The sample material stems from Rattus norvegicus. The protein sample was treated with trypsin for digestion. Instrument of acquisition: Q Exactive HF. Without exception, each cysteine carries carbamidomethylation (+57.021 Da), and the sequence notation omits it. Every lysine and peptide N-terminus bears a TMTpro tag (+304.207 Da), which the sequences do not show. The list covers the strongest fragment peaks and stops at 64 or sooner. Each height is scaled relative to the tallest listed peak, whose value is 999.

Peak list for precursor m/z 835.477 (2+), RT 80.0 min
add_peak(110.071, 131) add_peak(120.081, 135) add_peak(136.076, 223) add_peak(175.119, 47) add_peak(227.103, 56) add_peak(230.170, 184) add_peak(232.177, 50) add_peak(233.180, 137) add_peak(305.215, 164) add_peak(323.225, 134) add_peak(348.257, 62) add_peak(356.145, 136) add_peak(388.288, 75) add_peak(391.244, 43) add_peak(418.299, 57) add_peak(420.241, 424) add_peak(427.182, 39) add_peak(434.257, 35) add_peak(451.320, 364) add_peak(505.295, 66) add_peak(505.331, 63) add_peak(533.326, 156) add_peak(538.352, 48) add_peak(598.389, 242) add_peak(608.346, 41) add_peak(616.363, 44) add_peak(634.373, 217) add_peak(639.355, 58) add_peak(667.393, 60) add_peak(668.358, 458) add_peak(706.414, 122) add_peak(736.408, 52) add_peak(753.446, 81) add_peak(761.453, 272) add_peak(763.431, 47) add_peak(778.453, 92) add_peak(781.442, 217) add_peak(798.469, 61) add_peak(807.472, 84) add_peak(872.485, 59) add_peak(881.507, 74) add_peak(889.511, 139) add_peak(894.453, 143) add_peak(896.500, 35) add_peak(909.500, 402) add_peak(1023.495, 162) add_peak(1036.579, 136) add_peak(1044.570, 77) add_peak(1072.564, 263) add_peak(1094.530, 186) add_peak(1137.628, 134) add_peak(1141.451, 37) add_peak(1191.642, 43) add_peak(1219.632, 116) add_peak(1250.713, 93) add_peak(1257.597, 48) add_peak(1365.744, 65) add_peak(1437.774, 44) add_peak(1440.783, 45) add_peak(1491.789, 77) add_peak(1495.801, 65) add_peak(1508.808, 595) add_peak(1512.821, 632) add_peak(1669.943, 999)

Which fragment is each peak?
120.081: immonium F, 136.076: immonium Y, 305.215: intact tag, 420.241: b1, 451.320: y1, 505.331: a2, 533.326: b2, 598.389: y2, 616.363: b3-H2O, 634.373: b3, 753.446: a4, 761.453: y3, 763.431: b4-H2O, 781.442: b4, 872.485: y4-NH3, 881.507: a5, 889.511: y4, 909.500: b5, 1036.579: y5, 1044.570: a6, 1072.564: b6, 1137.628: y6, 1191.642: a7, 1219.632: b7, 1250.713: y7, 1669.943: prec

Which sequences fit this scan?
DITFQYFK
Estimated probability: 0.99
Alternatives: -

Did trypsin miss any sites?
No, none.

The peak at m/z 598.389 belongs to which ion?
It is y2 at m/z 598.389: the last 2 residues (FK), charge 1+.

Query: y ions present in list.
y1, y2, y3, y4, y5, y6 and y7.